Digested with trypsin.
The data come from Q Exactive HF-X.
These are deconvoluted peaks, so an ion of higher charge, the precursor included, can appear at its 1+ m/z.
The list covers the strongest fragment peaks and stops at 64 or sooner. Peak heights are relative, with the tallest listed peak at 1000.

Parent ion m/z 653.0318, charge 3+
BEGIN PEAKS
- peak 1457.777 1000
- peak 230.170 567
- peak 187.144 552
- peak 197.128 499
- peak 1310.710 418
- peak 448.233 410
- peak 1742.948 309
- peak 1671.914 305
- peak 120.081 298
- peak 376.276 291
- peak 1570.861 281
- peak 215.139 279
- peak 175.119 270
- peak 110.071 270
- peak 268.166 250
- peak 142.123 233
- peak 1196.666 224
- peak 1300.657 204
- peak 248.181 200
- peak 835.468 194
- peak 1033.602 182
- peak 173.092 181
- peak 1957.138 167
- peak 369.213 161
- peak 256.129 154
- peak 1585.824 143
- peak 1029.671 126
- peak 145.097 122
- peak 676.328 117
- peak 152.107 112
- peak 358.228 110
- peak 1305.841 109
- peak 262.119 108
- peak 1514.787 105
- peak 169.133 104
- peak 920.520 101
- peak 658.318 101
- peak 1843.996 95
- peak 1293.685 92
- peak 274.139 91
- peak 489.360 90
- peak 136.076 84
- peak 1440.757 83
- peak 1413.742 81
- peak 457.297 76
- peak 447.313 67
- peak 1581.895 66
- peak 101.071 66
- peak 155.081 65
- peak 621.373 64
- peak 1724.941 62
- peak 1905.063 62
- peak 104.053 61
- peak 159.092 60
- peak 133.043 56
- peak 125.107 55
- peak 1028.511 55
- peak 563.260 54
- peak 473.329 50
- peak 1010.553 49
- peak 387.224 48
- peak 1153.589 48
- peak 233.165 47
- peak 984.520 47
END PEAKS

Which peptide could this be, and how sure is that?
LTATIFNYLK[+229.1629]DC[+57.0215]IR, 99%

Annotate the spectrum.
- y9, 1457.777
- whole tag, 230.170
- a2, 187.144
- b2-H2O, 197.128
- y8, 1310.710
- y3, 448.233
- y12, 1742.948
- y11, 1671.914
- imm(F), 120.081
- y10, 1570.861
- b2, 215.139
- y1, 175.119
- b3-H2O, 268.166
- y7, 1196.666
- y6, 1033.602
- int TA, 173.092
- b4-H2O, 369.213
- int TAT-H2O, 256.129
- int TA-CO, 145.097
- int FN, 262.119
- y5, 920.520
- y13, 1843.996
- y8-NH3, 1293.685
- int TAT, 274.139
- imm(Y), 136.076
- y9-NH3, 1440.757
- int TA-H2O, 155.081
- y12-H2O, 1724.941
- imm(C(cam)), 133.043
- y4, 563.260
- b4, 387.224

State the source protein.
Alpha-2-macroglobulin-like protein 1 (A2ML1, A8K2U0), residues 808 to 821.

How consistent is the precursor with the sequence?
Theoretical m/z = 653.0308, thus error = +1.5 ppm.